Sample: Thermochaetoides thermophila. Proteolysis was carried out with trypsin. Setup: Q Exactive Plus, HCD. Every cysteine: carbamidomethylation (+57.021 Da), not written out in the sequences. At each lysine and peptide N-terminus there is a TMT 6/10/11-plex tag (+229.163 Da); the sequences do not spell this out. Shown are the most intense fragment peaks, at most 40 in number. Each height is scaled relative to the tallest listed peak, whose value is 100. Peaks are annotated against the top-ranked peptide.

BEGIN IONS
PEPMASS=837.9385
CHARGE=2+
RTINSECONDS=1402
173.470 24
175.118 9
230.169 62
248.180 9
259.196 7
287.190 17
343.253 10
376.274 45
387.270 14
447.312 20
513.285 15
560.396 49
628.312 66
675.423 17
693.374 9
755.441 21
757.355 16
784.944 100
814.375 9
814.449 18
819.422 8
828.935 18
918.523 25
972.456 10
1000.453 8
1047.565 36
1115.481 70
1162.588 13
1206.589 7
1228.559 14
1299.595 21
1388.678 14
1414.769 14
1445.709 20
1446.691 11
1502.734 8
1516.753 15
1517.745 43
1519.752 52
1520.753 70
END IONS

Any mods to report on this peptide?
Modifications to report: none.

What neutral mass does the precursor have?
The neutral mass is 1673.862 Da, from (m/z − 1.00728) × 2.

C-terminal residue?
Lysine (K).

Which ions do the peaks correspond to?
{"376.274": "y1 +K", "447.312": "y2 +A", "560.396": "y3 +L", "675.423": "y4 +D", "918.523": "y6 +GW", "1047.565": "y7 +E", "1162.588": "y8 +D", "1388.678": "y10 +PE", "287.190": "b1 +G", "513.285": "b3 +PE", "628.312": "b4 +D", "757.355": "b5 +E", "814.375": "b6 +G", "1000.453": "b7 +W", "1115.481": "b8 +D", "1228.559": "b9 +L", "1299.595": "b10 +A", "259.196": "a1", "972.456": "a7", "828.935": "precursor-H2O(2+)", "230.169": "cleaved tag"}

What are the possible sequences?
GPEDEGWDLAK
Assignment confidence: confident
Close rivals: none close

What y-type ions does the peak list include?
y1, y2, y3, y4, y6, y7, y8 and y10.